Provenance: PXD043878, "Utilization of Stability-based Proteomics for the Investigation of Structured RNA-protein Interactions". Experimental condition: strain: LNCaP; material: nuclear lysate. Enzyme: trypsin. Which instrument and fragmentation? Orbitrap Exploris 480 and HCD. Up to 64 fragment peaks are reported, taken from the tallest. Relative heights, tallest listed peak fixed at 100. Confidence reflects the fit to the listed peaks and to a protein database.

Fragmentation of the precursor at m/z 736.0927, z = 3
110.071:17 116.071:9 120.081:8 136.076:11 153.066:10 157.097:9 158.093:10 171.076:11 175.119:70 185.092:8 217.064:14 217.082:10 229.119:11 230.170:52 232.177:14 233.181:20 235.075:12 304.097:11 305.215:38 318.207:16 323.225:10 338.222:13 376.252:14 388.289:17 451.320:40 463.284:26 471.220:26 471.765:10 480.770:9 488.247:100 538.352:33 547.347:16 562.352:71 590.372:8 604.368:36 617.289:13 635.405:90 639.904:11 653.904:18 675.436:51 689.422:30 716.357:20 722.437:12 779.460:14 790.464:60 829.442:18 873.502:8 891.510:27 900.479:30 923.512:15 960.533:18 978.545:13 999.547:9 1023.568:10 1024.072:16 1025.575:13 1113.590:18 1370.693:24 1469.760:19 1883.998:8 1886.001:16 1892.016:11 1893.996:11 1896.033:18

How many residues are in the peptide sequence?
Length: 15 residues.

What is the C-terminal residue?
R, arginine.

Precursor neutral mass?
Using (m/z − 1.00728) × 3, the mass is 2205.256 Da.

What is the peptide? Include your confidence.
[+304.2071]-K[+304.2071]VGAENVAIVEPSER
Chance of being right: 0.99

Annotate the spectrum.
175.119 [y1] | 488.247 [y4] | 617.289 [y5] | 716.357 [y6] | 829.442 [y7] | 900.479 [y8] | 999.547 [y9] | 1113.590 [y10] | 1370.693 [y13] | 1469.760 [y14] | 547.347 [b5^2] | 604.368 [b6^2] | 653.904 [b7^2] | 689.422 [b8^2] | 158.093 [y1-17] | 471.220 [y4-17] | 305.215 [cleaved tag]

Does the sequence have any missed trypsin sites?
Count: 1. Location: after K1.